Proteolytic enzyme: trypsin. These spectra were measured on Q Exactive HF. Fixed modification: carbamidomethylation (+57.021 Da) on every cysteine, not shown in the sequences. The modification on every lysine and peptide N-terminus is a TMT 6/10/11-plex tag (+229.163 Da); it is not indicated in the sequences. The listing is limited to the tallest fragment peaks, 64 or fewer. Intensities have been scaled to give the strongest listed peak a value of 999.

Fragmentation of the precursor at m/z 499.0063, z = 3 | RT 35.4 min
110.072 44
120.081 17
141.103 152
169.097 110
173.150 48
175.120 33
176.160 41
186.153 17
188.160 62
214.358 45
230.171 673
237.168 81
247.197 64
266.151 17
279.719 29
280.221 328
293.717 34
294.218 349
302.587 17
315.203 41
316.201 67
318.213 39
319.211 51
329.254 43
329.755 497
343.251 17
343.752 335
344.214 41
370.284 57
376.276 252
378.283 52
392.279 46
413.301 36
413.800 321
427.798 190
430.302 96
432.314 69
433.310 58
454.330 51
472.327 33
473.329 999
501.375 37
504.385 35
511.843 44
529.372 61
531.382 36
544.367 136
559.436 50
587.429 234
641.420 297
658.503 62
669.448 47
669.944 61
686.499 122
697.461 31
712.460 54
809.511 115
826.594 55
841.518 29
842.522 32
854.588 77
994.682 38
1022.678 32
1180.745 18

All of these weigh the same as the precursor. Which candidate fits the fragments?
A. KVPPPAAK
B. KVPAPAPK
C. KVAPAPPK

(B)

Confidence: 0.99
Annotated peaks:
376.276: y1
473.329: y2
237.168: y2^2+
544.367: y3
641.420: y4
712.460: y5
809.511: y6
587.429: b1
294.218: b1^2+
686.499: b2
343.752: b2^2+
392.279: b3^2+
854.588: b4
427.798: b4^2+
1022.678: b6
511.843: b6^2+
559.436: a1
658.503: a2
826.594: a4
994.682: a6
141.103: int. PA-CO
169.097: int. PA
266.151: int. PAP
230.171: cleaved tag